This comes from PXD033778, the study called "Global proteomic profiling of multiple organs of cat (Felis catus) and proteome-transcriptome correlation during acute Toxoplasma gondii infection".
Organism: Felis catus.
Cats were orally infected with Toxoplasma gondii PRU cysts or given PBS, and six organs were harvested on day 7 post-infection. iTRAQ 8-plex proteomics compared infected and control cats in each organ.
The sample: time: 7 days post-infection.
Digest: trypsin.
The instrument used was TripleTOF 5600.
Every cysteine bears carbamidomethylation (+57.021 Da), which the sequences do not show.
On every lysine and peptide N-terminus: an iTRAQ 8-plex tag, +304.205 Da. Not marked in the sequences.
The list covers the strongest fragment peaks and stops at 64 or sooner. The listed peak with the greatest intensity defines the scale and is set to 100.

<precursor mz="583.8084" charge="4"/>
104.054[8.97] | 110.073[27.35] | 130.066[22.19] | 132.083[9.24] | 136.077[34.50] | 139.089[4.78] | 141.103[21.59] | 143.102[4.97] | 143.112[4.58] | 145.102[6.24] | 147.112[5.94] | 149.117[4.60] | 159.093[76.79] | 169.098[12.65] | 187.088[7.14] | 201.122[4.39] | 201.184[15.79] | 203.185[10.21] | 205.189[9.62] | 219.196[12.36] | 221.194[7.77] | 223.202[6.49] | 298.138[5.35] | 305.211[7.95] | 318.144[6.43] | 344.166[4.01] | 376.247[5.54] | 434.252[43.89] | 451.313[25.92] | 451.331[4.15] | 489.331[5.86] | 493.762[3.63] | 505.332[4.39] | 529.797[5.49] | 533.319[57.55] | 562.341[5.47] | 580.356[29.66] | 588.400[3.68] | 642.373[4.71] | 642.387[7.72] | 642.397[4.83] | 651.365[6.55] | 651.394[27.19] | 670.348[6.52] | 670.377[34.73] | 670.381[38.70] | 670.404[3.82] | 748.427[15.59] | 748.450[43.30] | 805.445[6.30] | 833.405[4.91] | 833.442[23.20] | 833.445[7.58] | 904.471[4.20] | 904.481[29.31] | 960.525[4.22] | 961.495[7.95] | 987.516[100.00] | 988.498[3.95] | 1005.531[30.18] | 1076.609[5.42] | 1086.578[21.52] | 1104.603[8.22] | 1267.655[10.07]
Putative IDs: {"EVHYATVYWMPAEK": "99%"}
PTMs: only the fixed ones
Intensity explained: 70%
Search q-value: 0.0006
Protein: Phospholipase B-like (PLBD1, A0ABI7ZFE1)
Residues: 57-70
Protein's organism: Felis catus
Order not fixed by the main ion series: W9-M10
Fragment matches:
104.054 imm(M)
110.073 imm(H)
136.077 imm(Y)
141.103 internal PA-CO
159.093 imm(W)
169.098 internal PA
201.122 internal TV
298.138 internal PAE
305.211 cleaved tag
434.252 b1+
451.313 y1+
505.332 a2+
533.319 b2+
562.341 y2-H2O+
580.356 y2+
642.387 a3+
651.394 y3+
670.381 b3+
748.450 y4+
805.445 a4+
833.445 b4+
904.481 b5+
987.516 b6-H2O+
1005.531 b6+
1086.578 b7-H2O+
1104.603 b7+
1267.655 b8+